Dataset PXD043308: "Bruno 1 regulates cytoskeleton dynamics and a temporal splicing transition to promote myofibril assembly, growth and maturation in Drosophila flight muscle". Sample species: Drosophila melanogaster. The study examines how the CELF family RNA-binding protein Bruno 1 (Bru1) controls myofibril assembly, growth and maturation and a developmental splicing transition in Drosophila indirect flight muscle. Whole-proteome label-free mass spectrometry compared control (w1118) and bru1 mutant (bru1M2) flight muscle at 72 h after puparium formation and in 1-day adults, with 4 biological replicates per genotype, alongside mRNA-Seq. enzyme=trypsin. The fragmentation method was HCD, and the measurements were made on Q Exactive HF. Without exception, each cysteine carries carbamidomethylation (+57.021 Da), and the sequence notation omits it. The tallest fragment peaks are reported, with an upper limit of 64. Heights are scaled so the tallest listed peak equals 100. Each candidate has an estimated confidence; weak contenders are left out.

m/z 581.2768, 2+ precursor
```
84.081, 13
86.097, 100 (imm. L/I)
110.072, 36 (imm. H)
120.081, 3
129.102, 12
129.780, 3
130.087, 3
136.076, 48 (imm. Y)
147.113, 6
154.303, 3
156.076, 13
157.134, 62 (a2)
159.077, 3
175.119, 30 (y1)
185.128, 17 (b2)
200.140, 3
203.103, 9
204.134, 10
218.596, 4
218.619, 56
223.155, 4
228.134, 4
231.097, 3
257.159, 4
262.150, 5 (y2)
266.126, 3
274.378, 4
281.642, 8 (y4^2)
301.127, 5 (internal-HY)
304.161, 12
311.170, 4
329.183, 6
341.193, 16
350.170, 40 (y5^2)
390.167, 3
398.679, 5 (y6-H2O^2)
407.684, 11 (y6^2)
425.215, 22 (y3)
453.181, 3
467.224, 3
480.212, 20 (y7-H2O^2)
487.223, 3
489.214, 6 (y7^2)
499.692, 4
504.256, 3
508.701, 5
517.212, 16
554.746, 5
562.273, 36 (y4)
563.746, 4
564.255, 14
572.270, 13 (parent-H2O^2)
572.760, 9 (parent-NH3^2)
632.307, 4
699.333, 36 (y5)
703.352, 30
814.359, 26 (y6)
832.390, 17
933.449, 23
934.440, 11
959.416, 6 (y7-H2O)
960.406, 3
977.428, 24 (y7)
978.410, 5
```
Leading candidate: AIYDHHYSR
How sure: near certain, 99%
PTMs: none
Molecular formula: C52H72N16O15
Calculated monoisotopic mass: 1160.5363 Da
Bond coverage: 7 of 8
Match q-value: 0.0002
Protein: Mf5 protein (Mf, Q9VFC7)
Observed mass: 1160.539 Da
Residues the ladder does not order: A1-I2